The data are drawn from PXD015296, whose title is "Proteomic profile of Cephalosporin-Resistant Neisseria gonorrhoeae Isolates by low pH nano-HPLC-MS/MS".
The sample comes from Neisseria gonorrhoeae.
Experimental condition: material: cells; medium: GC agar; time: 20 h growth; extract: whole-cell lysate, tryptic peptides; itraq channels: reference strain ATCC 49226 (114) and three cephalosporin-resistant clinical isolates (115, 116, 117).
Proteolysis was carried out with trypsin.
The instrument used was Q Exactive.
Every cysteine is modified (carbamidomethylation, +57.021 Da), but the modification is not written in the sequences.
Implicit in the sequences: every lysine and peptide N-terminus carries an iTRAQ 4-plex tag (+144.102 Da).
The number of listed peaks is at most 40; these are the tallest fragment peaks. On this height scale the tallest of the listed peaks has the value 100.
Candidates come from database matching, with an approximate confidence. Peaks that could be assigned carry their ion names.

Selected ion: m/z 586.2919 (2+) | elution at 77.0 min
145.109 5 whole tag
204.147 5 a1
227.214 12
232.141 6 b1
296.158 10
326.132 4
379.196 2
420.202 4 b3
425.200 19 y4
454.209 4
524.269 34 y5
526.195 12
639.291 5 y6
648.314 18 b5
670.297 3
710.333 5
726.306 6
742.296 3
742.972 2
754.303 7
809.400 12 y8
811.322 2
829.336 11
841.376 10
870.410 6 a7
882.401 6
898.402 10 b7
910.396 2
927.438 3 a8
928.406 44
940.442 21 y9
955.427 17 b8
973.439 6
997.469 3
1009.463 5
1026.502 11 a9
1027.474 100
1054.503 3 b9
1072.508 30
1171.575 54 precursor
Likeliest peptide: SMGLDVEGVV, carrying a sodium ion in place of a proton (+21.982 Da) at an undetermined site
P(correct): 0.90
From protein: Large ribosomal subunit protein uL11 (rplK, Q5F5R1)
Location: 135-144
Species: Neisseria gonorrhoeae